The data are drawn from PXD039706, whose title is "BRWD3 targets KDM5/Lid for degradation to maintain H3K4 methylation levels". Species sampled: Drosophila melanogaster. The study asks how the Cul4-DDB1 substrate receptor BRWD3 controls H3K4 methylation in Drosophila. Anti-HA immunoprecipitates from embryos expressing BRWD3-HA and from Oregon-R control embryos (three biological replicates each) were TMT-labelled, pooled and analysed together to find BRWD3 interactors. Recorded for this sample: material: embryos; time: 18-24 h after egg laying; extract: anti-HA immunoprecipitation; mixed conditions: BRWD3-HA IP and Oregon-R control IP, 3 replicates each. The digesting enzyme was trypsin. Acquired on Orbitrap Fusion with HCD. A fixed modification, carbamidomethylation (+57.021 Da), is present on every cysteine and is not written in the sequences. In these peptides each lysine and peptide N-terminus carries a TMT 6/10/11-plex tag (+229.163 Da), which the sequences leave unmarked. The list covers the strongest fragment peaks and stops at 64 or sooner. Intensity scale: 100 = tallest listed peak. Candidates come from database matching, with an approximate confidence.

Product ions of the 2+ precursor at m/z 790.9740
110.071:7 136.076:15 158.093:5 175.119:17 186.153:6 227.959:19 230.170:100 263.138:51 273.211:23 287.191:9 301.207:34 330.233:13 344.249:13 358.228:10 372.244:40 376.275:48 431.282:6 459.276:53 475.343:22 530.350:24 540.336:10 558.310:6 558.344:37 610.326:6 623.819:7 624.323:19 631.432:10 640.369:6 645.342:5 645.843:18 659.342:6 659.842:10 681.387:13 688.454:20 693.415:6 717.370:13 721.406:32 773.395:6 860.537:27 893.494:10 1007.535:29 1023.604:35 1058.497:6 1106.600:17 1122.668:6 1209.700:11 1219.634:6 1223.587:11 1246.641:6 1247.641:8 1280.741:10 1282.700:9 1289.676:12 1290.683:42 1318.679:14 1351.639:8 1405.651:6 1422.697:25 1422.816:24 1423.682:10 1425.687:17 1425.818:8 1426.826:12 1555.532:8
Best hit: AASVYATGGVVK
Reliability: secure
Close rivals: none close
Mods: only the fixed ones | Theoretical neutral mass: 1579.9339 Da | Intensity explained: 61%
Peaks accounted for:
  136.076 immonium Y
  230.170 intact tag
  263.138 int VY
  273.211 a(1)
  301.207 b(1)
  344.249 a(2)
  372.244 b(2)
  376.275 y(1)
  431.282 a(3)
  459.276 b(3)
  475.343 y(2)
  530.350 a(4)
  540.336 b(4)-H2O
  558.344 b(4)
  631.432 y(4)
  688.454 y(5)
  693.415 a(5)
  721.406 b(5)
  860.537 y(7)
  893.494 b(7)
  1007.535 b(9)
  1023.604 y(8)
  1106.600 b(10)
  1122.668 y(9)
  1209.700 y(10)
  1280.741 y(11)